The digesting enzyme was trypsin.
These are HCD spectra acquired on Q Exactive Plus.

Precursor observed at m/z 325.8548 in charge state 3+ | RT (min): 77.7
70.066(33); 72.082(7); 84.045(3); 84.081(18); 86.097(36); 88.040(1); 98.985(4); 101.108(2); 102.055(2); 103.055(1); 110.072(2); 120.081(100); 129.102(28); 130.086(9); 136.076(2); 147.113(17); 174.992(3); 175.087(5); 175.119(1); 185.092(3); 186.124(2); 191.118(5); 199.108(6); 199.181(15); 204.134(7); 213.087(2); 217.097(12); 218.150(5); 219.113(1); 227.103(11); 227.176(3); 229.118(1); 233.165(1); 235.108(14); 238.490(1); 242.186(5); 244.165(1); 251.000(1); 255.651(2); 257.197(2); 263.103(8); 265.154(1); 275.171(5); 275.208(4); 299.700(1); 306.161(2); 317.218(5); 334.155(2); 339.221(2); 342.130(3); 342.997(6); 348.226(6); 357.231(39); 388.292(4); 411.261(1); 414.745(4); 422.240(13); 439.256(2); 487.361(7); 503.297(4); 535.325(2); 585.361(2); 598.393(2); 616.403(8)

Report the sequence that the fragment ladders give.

With a charge of 3+, the precursor at m/z 325.8548 amounts to 974.543 Da as a neutral molecule.

Here is the y series, read from the C-terminus and starting from water plus a proton (19.018):
y1 147.113: +128.095 = K
y2 275.208: +128.095 = K
y3 388.292: +113.084 = L/I
y4 487.361: +99.069 = V
y5 616.403: +129.042 = E
From the last y ion to the whole peptide (MH+): 359.15 = a stretch of undetermined residues

Partial sequence: [359.15 Da]EVLKK. Read L as L or I.

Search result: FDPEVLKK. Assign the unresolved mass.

359.15 Da is FDP, whose residues add up to 359.148.
The whole peptide comes to 974.544 Da, against 974.543 measured.

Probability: 99%
Peak assignments:
147.113  y(1)
275.208  y(2)
388.292  y(3)
487.361  y(4)
616.403  y(5)
357.231  y(6)^2
238.490  y(6)^3
414.745  y(7)^2
263.103  b(2)
129.102  y(1)-H2O
130.086  y(1)-NH3
257.197  y(2)-H2O
598.393  y(5)-H2O
299.700  y(5)-H2O^2
348.226  y(6)-H2O^2
235.108  a(2)
185.092  int DP-CO
199.108  int PE-CO
213.087  int DP
227.103  int PE
229.118  int EV
242.186  int LK
342.130  int DPE
439.256  int PEVL
70.066  imm P
72.082  imm V
84.045  imm E-H2O
84.081  imm K-NH3
86.097  imm L/I
88.040  imm D
101.108  imm K
102.055  imm E
120.081  imm F